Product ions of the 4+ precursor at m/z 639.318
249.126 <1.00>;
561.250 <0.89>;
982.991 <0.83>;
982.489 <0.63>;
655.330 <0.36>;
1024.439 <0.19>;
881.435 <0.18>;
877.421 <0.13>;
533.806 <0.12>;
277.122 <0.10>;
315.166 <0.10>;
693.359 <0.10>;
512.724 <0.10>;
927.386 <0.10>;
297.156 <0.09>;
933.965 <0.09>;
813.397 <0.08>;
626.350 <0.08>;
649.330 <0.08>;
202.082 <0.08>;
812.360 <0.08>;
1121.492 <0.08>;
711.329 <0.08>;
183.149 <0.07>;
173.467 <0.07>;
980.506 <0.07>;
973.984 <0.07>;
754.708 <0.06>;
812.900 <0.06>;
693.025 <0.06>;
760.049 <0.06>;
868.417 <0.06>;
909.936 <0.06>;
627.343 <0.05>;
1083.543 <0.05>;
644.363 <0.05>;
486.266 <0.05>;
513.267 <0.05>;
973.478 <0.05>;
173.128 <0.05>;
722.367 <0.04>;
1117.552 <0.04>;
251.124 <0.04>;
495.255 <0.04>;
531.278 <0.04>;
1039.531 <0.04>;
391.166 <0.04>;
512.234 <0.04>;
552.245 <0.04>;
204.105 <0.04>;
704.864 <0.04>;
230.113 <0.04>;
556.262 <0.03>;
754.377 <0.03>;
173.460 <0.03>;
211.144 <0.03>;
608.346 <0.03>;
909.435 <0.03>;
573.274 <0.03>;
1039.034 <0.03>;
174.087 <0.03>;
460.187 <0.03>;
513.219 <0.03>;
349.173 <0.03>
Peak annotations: none
Hits: unknown

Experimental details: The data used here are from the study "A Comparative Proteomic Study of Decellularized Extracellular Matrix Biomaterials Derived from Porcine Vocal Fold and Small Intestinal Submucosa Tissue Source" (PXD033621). Origin (species): Sus scrofa. Conditions of this sample: material: small intestinal submucosa; treatment: decellularized (commercial). Cleaved with trypsin. Data acquired on Orbitrap Fusion.